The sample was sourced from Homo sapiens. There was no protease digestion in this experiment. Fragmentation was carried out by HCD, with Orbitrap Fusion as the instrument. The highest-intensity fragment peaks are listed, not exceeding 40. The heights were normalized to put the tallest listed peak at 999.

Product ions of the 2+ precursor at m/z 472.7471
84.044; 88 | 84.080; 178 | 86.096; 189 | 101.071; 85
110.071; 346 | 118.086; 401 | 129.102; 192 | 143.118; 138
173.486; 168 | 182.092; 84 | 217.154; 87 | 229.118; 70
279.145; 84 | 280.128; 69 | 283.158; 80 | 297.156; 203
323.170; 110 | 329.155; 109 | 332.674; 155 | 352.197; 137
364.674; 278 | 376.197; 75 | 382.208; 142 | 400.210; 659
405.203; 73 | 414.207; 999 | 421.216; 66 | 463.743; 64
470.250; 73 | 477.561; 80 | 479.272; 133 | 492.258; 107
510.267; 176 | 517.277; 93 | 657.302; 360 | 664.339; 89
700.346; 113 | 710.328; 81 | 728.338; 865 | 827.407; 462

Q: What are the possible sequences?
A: TLHSAM(ox)AVV
Posterior probability: 0.99

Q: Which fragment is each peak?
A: 414.207: b8^2; 728.338: b7; 827.407: b8; 118.086: y1; 657.302: b6; 110.071: imm(H); 364.674: b7^2; 86.096: imm(L/I); 510.267: b5; 352.197: b3; 700.346: a7; 329.155: b6^2; 492.258: b5-H2O; 664.339: b7-CH4SO; 217.154: y2; 710.328: b7-H2O; 405.203: b8-H2O^2; 421.216: b4-H2O; 463.743: parent-H2O^2

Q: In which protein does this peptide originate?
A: E3 ubiquitin-protein ligase HECTD1 (HECTD1, Q9ULT8), residues 162 to 170.

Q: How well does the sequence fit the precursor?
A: Referenced to the computed m/z of 472.7471, the error is -0.1 ppm.